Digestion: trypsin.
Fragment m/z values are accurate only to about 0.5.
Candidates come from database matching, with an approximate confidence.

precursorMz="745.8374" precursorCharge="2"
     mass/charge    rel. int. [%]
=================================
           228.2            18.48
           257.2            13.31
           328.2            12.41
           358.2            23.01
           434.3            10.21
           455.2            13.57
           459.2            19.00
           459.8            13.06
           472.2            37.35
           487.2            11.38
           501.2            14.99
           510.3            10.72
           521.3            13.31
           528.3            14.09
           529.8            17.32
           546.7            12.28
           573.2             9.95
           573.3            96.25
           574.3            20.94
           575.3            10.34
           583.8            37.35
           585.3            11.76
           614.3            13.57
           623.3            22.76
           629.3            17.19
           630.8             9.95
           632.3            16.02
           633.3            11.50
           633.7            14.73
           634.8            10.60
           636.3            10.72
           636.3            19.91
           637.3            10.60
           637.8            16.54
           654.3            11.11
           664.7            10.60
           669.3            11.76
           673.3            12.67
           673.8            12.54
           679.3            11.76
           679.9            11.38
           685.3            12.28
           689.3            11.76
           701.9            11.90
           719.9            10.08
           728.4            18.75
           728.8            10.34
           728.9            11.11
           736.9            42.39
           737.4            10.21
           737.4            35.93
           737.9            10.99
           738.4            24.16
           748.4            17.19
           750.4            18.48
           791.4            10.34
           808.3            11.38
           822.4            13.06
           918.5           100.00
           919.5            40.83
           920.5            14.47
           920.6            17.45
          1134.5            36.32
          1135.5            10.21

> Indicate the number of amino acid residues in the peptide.
14 amino acid residues.

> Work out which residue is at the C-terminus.
R, arginine.

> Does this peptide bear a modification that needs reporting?
The answer is no.

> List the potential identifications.
NLEDTPANDSSATR
Confidence: 0.99

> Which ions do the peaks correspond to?
434.3  y(4)
521.3  y(5)
636.3  y(6)
750.4  y(7)
918.5  y(9)
459.8  y(9)^2
510.3  y(10)^2
1134.5  y(11)
632.3  y(12)^2
228.2  b(2)
472.2  b(4)
573.3  b(5)
455.2  b(4)-17
736.9  parent-18^2
574.3  b(5)+i
637.3  y(6)+i
919.5  y(9)+i
1135.5  y(11)+i